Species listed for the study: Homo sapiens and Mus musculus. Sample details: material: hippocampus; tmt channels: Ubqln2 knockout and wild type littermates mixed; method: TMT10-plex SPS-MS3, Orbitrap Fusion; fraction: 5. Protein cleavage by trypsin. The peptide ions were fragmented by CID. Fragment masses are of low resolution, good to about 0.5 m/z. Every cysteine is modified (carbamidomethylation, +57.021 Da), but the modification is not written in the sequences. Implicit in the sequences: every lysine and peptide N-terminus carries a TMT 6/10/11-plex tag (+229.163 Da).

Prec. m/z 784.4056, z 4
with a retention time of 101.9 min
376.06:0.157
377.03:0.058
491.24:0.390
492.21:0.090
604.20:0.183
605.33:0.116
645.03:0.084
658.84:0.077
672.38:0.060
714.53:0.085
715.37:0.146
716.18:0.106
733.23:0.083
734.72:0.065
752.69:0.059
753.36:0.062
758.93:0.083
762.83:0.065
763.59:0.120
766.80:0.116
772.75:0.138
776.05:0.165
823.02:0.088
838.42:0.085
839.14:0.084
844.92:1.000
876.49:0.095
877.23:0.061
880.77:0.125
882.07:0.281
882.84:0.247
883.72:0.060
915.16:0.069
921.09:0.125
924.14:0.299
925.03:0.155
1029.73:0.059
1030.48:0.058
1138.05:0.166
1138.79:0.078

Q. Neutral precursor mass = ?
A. The m/z less the proton mass (1.00728), all multiplied by 4, is 3133.593 Da.

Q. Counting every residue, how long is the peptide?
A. The peptide has 23 residues.

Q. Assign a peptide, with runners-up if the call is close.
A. GDAAGDKLELSEDSPNSEQELDK
Probability: 99%

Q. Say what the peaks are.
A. 376.06 -> y1, 377.03 -> y1 13C, 491.24 -> y2, 492.21 -> y2 13C, 604.20 -> y3, 645.03 -> y9²⁺, 715.37 -> y4-H2O or b10²⁺, 733.23 -> y4, 823.02 -> b12²⁺, 844.92 -> y13-H2O²⁺, 880.77 -> b13²⁺, 924.14 -> b14²⁺, 1029.73 -> b16²⁺, 1138.05 -> b18²⁺

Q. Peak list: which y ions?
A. y1, y2, y3, y4 and y9.

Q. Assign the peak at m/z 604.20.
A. The annotation at m/z 604.20 is y3, which stands for the last 3 residues (LDK), charge 1+.